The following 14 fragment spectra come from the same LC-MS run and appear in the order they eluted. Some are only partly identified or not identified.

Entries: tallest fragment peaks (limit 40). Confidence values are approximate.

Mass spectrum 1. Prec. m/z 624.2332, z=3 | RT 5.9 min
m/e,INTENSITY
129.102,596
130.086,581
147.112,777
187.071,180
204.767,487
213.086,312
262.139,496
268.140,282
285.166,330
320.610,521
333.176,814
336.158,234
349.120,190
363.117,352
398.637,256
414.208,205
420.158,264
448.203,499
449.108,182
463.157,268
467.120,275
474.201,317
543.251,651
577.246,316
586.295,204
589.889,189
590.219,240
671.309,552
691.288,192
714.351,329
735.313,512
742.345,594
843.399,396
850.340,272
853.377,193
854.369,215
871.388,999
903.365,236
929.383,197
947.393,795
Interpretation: unidentified

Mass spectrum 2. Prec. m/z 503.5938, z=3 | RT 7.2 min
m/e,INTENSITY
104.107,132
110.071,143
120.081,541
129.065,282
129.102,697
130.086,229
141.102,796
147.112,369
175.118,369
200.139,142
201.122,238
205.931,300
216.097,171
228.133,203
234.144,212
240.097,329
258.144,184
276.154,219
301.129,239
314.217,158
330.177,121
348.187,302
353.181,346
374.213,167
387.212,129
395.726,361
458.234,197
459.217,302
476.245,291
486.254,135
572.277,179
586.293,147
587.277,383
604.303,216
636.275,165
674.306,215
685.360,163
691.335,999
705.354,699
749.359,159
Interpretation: KK[Carbamidomethyl]EFDISQQNSK (60%) or K[Carbamidomethyl]KEFDISQQNSK (15%)
These differ only in where the modification sits.
Annotated peaks for the leading candidate: {"120.081": "imm(F)", "129.102": "y1-18", "130.086": "y1-17", "147.112": "y1", "201.122": "internal IS", "216.097": "internal SQ", "234.144": "y2", "314.217": "b2", "330.177": "y3-18", "348.187": "y3", "353.181": "b5^2", "458.234": "y4-18", "459.217": "y4-17", "476.245": "y4", "586.293": "y5-18", "587.277": "y5-17", "604.303": "y5", "674.306": "y6-17", "691.335": "y6", "705.354": "b5"}

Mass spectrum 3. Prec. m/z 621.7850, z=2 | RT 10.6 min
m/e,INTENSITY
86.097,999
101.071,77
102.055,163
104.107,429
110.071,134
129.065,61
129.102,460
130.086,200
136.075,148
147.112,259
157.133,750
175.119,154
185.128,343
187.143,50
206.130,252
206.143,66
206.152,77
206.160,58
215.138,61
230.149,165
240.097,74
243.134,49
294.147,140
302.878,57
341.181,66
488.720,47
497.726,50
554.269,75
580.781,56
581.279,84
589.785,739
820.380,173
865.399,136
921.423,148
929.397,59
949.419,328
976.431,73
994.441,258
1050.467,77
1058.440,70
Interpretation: ALEQQVEEM[Oxidation]K + a sodium ion in place of a proton (+21.982 Da) (site open) (40%)
Annotated peaks: {"86.097": "imm(L/I)", "101.071": "imm(Q)", "102.055": "imm(E)", "129.102": "y1-18", "130.086": "y1-17", "147.112": "y1", "157.133": "a2", "185.128": "b2", "215.138": "internal LE-28", "230.149": "y2-64", "243.134": "internal LE", "294.147": "y2", "589.785": "precursor-64^2", "865.399": "y7-64", "921.423": "a8", "929.397": "y7", "949.419": "b8", "994.441": "y8-64", "1058.440": "y8"}

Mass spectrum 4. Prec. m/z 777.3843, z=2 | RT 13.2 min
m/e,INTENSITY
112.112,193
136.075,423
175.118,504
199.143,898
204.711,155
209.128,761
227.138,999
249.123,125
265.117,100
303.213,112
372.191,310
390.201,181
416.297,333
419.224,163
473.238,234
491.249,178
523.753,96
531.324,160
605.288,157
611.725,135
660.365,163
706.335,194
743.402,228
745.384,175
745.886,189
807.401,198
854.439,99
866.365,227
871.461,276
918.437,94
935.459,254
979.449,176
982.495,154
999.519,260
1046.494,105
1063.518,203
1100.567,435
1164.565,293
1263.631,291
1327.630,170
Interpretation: [Delta:H(2)C(2)]-LSYTQQM[Oxidation]EDLKR (90%)
Protein match: Myosin-6 (Myh6, Q02566) | Species: Mus musculus | Stretches of unproven order: L1-S2
Annotated peaks: {"112.112": "a1", "136.075": "imm(Y)", "175.118": "y1", "199.143": "a2", "209.128": "b2-18", "227.138": "b2", "265.117": "internal YT", "303.213": "y2", "372.191": "b3-18", "390.201": "b3", "416.297": "y3", "473.238": "b4-18", "491.249": "b4", "523.753": "y8-17^2", "531.324": "y4", "660.365": "y5", "743.402": "y6-64", "745.384": "precursor-64^2", "745.886": "precursor-64^2+i", "807.401": "y6", "871.461": "y7-64", "918.437": "y7-17", "935.459": "y7", "999.519": "y8-64", "1046.494": "y8-17", "1063.518": "y8", "1100.567": "y9-64", "1164.565": "y9", "1263.631": "y10-64", "1327.630": "y10"}

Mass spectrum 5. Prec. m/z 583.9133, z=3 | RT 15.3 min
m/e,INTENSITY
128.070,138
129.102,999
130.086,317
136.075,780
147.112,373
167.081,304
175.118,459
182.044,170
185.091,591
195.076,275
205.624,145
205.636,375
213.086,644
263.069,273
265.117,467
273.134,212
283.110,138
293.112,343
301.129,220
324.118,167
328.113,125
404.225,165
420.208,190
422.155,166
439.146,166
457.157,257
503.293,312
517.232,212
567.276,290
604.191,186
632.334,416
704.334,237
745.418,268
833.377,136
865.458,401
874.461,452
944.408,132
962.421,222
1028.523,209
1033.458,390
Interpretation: [Delta:H(2)C(2)]-EGEDM[Oxidation]IAEEHFGSEK (80%)
Annotated peaks: {"128.070": "a1", "129.102": "y1-18", "130.086": "y1-17", "147.112": "y1", "185.091": "a2", "195.076": "b2-18", "213.086": "b2", "324.118": "b3-18", "420.208": "y4", "439.146": "b4-18", "457.157": "b4", "517.232": "y9^2", "567.276": "y5", "604.191": "b5", "704.334": "y6", "833.377": "y7", "944.408": "y8-18", "962.421": "y8", "1033.458": "y9"}

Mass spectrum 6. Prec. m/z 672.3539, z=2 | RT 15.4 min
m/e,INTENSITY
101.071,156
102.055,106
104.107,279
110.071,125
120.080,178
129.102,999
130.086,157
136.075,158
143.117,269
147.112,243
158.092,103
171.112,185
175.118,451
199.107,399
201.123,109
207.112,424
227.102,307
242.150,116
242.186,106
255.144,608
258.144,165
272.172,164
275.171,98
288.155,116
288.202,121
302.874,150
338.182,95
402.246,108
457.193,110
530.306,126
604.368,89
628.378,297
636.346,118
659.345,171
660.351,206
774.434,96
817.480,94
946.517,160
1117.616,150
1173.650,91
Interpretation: [Delta:H(2)C(2)]-AETELKELEQK (80%)
Annotated peaks: {"101.071": "imm(Q)", "102.055": "imm(E)", "129.102": "y1-18", "130.086": "y1-17", "147.112": "y1", "199.107": "a2", "227.102": "b2", "258.144": "y2-17", "275.171": "y2", "457.193": "b4", "774.434": "y6", "1117.616": "y9"}

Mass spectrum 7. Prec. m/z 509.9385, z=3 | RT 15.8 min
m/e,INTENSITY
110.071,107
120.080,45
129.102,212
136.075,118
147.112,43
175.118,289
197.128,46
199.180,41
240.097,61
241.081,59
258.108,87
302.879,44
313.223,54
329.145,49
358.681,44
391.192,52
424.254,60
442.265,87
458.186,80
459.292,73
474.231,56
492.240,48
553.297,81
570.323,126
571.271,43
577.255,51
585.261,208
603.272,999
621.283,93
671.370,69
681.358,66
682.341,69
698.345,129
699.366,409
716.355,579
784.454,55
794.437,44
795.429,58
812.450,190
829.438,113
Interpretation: not identified

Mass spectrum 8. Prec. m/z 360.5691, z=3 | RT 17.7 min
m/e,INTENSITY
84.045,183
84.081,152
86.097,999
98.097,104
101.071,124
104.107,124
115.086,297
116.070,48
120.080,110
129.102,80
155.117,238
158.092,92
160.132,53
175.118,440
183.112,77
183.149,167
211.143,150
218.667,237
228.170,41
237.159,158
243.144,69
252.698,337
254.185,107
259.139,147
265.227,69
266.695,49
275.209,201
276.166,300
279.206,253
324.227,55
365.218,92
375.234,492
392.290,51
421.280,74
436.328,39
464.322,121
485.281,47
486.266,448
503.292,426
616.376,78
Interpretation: [Delta:H(2)C(2)]-VKPLLQVTR (85%)
Stretches of unproven order: V1-K2, P3-L4
Annotated peaks: {"84.045": "imm(Q-17)", "84.081": "imm(K-17)", "86.097": "imm(L/I)", "98.097": "a1", "101.071": "imm(Q)", "158.092": "y1-17", "175.118": "y1", "183.149": "internal PL-28", "211.143": "internal PL", "237.159": "b2-17", "243.144": "y4-18^2", "254.185": "b2", "259.139": "y2-17", "276.166": "y2", "324.227": "internal PLL", "375.234": "y3", "436.328": "a4", "464.322": "b4", "485.281": "y4-18", "486.266": "y4-17", "503.292": "y4", "616.376": "y5"}

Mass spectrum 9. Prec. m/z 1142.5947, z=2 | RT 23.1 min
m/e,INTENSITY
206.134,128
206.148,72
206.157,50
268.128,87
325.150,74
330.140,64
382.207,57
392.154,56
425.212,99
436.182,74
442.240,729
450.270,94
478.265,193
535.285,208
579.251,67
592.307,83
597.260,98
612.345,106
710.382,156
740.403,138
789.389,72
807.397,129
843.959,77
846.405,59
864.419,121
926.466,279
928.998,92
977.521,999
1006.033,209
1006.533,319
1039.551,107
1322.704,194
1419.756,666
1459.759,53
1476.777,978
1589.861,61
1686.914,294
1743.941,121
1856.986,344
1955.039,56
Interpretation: no peptide assigned

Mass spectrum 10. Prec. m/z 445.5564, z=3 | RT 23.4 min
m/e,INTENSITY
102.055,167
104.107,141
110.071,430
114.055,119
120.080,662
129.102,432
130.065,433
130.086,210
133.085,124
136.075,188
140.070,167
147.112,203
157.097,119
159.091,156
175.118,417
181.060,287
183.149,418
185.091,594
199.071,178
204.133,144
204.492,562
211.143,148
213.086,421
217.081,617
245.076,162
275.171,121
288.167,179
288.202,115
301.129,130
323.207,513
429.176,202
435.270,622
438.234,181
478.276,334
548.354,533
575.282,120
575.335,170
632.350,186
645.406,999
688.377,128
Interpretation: ETPSWTGPGFVR at M+1 (90%)
Molecular formula: C61H88N16O18 | Protein match: Laminin subunit beta-2 (Lamb2, Q61292) | Species: Mus musculus | Stretches of unproven order: E1-T6, G9-V11
Annotated peaks: {"102.055": "a1", "120.080": "imm(F)", "159.091": "imm(W)", "175.118": "y1", "213.086": "b2-18", "288.167": "y5^2", "478.276": "y4", "632.350": "y6"}

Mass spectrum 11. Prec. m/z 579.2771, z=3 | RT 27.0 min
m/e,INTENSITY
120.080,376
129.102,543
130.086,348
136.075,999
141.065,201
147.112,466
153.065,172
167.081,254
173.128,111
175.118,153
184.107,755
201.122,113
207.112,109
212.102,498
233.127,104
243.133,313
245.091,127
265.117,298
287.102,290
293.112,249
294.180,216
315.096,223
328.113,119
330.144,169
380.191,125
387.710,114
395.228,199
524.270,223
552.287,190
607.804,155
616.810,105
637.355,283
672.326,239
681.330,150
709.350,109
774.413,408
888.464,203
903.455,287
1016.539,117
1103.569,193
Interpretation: [Delta:H(2)C(2)]-NAYEESLEHLETFK (85%)
Stretches of unproven order: none
Annotated peaks: {"120.080": "imm(F)", "129.102": "y1-18", "130.086": "y1-17", "136.075": "imm(Y)", "141.065": "b1", "147.112": "y1", "173.128": "internal SL-28", "184.107": "a2", "201.122": "internal SL", "212.102": "b2", "243.133": "internal LE", "265.117": "internal YE-28", "293.112": "internal YE", "294.180": "y2", "380.191": "internal LEH", "387.710": "y6^2", "395.228": "y3", "524.270": "y4", "552.287": "y9^2", "607.804": "y10-18^2", "616.810": "y10^2", "637.355": "y5", "672.326": "y11-18^2", "681.330": "y11^2", "774.413": "y6", "903.455": "y7", "1016.539": "y8", "1103.569": "y9"}

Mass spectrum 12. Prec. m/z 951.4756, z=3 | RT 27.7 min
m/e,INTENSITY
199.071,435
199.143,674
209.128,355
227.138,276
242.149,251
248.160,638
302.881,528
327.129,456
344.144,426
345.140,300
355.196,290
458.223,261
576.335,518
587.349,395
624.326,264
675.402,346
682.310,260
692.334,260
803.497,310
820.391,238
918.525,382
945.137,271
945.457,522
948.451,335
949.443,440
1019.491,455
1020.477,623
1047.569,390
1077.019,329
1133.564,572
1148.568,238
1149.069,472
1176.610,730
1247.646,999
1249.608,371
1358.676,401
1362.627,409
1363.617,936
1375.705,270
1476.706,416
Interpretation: no peptide assigned

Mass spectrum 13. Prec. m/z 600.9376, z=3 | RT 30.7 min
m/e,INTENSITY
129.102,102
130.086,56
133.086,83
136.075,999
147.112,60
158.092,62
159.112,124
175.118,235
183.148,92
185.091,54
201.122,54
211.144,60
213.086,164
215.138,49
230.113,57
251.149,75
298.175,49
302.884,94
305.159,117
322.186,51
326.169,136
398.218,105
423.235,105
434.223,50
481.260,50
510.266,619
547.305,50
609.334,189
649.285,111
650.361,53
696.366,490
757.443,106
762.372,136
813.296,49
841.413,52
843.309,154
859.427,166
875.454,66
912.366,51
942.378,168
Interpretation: ISLSPEYVYSVSTFR plus an iron(III) ion in place of three protons (+52.911 Da), site not determined (90%)
Protein match: Collagen alpha-3(VI) chain (Col6a3, E9PWQ3) | Species: Mus musculus
Annotated peaks: {"136.075": "imm(Y)", "158.092": "y1-17", "175.118": "y1", "185.091": "internal SP", "201.122": "b2", "298.175": "internal LSP", "305.159": "y2-17", "322.186": "y2", "423.235": "y3", "510.266": "y4", "609.334": "y5", "696.366": "y6", "841.413": "y7-18", "843.309": "b7", "859.427": "y7", "942.378": "b8"}

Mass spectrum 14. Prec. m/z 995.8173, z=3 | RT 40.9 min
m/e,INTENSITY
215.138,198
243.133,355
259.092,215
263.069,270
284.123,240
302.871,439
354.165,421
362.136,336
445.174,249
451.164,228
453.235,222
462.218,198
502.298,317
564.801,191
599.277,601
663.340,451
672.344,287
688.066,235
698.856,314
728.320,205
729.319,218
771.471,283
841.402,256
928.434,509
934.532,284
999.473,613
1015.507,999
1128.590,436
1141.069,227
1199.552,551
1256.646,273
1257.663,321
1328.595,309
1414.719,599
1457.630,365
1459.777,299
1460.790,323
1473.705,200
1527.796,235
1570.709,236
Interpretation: M[Oxidation]DVTIEPSEEPLFPADELYGIVGANLK + a sodium ion in place of a proton (+21.982 Da) (site open) (40%)
Annotated peaks: {"263.069": "b2", "362.136": "b3", "445.174": "b4-18", "502.298": "y5", "771.471": "y8", "934.532": "y9", "1141.069": "y21^2", "1459.777": "y14", "1460.790": "y14+i"}

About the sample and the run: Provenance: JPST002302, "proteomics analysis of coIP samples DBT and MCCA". Taxon: Mus musculus. Sample conditions: genotype: wild type; treatment: anti-MCCA antibody pull-down. The proteins had been digested by trypsin. Instrument: Q Exactive (fragmentation by HCD).